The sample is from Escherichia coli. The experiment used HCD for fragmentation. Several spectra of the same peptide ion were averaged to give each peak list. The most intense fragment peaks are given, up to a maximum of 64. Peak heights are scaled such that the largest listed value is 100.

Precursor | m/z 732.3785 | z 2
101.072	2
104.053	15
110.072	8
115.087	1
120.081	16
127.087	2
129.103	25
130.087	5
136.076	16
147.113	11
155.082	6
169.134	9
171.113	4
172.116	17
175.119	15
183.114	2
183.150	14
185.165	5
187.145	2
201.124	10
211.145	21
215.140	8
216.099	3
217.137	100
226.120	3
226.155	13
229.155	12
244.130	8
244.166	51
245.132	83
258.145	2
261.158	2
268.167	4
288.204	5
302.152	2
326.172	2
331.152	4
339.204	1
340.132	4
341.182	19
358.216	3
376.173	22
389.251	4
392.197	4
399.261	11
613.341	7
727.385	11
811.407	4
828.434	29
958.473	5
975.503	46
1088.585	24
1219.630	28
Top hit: MIMLFTNSHTIR
P(correct): 80%
Lower-ranked matches: [Methyl]-MVMLFTNSHTIR, 10%
More than one peptide fits the precursor and some of the fragments.
Fragment ions (best match):
175.119	y1
288.204	y2
389.251	y3
613.341	y5
727.385	y6
828.434	y7
975.503	y8
1088.585	y9
1219.630	y10
245.132	b2
376.173	b3
811.407	y7-NH3
958.473	y8-NH3
217.137	a2
187.145	internal TI-CO
215.140	internal TI
216.099	internal TN
261.158	internal LF
358.216	internal IML
392.197	internal MLF
104.053	imm. M
110.072	imm. H
120.081	imm. F